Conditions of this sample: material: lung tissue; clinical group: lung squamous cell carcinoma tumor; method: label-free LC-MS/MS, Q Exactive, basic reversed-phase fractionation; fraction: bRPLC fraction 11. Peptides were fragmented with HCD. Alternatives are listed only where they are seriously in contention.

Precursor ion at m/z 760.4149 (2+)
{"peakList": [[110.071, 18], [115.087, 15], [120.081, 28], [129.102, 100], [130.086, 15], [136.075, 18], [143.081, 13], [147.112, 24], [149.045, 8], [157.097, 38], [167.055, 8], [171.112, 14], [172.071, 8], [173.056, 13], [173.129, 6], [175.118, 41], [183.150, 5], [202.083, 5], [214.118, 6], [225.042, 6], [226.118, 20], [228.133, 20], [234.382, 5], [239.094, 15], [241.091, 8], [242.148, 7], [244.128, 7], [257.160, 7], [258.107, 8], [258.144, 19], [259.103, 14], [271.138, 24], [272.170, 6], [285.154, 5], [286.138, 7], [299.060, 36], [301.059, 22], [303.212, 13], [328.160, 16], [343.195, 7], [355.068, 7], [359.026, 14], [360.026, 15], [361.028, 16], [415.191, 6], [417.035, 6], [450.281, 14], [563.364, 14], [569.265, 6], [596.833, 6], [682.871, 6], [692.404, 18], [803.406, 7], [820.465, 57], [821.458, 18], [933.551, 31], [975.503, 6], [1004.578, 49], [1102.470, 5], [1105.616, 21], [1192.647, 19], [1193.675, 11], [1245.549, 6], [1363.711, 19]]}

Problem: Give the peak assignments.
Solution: 175.12 is y1 +R | 303.21 is y2 +K | 450.28 is y3 +F | 563.36 is y4 +L | 692.40 is y5 +E | 820.47 is y6 +Q | 933.55 is y7 +I | 1004.58 is y8 +A | 1192.65 is y10 +ST | 596.83 is y10^2+ | 1363.71 is y12 +GN | 157.10 is b1 +[Carbamyl]-I | 214.12 is b2 +G | 328.16 is b3 +N | 415.19 is b4 +S | 569.27 is b6-H2O | 129.10 is a1 | 172.07 is GN internal | 202.08 is NS internal | 241.09 is GNS-H2O internal | 242.15 is IQ internal | 258.11 is QE internal | 259.10 is GNS internal | 120.08 is F immonium

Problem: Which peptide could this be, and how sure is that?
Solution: [Carbamyl]-IGNSTAIQELFKR - 99%

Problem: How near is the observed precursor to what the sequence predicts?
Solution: Since the calculated m/z is 760.4150, the error works out to -0.1 ppm.